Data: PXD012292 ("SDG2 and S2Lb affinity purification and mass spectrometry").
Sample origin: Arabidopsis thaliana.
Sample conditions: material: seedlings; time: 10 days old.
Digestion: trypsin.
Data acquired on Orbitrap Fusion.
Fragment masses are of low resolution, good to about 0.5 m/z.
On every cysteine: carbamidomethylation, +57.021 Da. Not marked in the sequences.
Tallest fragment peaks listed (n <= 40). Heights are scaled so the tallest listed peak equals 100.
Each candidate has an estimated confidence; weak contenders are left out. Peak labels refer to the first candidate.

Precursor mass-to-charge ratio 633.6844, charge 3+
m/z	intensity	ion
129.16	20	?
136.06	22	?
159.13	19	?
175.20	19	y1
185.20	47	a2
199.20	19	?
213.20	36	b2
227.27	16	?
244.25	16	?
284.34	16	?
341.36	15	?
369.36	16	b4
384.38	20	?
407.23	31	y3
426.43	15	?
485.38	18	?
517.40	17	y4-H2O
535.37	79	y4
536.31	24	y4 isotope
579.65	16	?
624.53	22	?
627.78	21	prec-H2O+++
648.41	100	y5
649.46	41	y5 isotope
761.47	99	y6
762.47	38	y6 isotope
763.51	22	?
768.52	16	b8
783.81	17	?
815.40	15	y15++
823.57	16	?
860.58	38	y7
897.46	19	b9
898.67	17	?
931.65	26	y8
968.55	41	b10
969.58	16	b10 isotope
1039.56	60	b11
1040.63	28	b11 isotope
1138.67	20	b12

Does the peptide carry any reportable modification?
No, there is none to report.

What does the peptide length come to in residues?
18 residues.

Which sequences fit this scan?
VIGVLNGDEAAVILQTMR
Est. probability: 99%
Not ruled out: -

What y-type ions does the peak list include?
y1, y3, y4, y5, y6, y7, y8 and y15.

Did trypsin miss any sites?
No.